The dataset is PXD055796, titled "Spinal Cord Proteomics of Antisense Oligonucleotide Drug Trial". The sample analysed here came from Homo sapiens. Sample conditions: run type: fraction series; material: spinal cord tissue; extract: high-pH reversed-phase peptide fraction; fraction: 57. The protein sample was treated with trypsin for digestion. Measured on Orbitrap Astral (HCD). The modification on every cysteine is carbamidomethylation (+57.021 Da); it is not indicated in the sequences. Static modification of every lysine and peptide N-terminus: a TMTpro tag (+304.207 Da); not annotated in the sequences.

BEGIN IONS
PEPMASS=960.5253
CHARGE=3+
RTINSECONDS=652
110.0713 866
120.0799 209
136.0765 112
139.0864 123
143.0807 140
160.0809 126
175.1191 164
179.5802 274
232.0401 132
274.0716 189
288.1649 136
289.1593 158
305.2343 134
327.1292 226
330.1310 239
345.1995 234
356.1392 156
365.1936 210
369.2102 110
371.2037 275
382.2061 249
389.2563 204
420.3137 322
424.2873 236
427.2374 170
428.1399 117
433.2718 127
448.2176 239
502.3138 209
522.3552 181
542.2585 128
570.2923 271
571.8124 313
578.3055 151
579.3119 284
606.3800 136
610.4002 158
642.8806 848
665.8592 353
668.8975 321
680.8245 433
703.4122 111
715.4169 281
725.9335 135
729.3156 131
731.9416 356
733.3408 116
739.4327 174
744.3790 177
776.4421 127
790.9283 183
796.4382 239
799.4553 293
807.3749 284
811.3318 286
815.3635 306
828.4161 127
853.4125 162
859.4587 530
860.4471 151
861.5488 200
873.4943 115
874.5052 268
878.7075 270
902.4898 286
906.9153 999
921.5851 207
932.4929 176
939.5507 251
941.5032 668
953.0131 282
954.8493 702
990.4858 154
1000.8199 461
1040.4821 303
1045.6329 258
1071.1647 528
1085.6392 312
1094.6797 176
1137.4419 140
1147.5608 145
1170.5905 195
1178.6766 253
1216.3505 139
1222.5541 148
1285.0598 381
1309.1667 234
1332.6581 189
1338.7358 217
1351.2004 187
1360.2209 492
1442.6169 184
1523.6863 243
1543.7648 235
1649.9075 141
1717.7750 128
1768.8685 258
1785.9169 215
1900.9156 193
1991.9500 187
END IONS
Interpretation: EKIDLENTLEQEQEALVNR, probable, 90%
Precursor error: +0.3 ppm
Intensity explained: 13%
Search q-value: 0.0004
Protein: Coiled-coil domain-containing protein 6 (CCDC6, Q16204)
Position in protein: 198-216
Neutral mass: 2878.554 Da
Order not shown by the fragments: E1-I3, L5-E6, L9-V17
What each peak is: 175.1191 y1 | 289.1593 y2 | 371.2037 y3-NH3 | 668.8975 b6 2+ | 725.9335 b7 2+ | 776.4421 b8 2+ | 953.0131 b11-NH3 2+ | 954.8493 parent-NH3 3+ | 1094.6797 b4 | 1543.7648 y13 | 1768.8685 y15-NH3 | 1785.9169 y15 | 1900.9156 y16